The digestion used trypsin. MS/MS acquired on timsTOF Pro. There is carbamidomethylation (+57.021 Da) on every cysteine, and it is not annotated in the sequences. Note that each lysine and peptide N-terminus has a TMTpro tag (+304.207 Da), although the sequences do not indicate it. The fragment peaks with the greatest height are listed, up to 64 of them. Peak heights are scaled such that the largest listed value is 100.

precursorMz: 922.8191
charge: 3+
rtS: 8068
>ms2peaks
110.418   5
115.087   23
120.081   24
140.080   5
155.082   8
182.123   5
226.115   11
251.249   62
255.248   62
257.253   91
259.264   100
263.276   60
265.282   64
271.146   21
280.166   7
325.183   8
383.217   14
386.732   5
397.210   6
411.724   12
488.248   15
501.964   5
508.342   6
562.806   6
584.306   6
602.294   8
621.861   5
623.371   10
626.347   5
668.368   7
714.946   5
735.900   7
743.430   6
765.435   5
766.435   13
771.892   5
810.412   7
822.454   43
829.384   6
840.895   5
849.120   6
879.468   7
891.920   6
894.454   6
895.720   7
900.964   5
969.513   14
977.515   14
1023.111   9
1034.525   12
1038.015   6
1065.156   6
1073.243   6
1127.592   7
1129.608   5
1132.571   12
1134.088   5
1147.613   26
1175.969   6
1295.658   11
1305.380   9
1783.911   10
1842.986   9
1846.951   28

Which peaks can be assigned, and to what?
y5 at 822.454; b9 at 1147.613; imm. F at 120.081; internal PQVY at 488.248; y6 at 969.513; y4(2+) at 383.217; b7 at 977.515; b8 at 1034.525; y5(2+) at 411.724; y7 at 1132.571; y8 at 1295.658; y3 at 668.368; y11(2+) at 810.412; y2 at 508.342; internal EGLP at 397.210; b9-H2O at 1129.608; y4 at 765.435

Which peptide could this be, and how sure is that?
1. QLGSTGEGLPQVYYFGPCGK: 99%

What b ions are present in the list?
b7, b8 and b9.

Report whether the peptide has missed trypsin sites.
Count: 0.

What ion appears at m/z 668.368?
m/z 668.368 represents y3, namely the last 3 residues (CGK), charge 1+.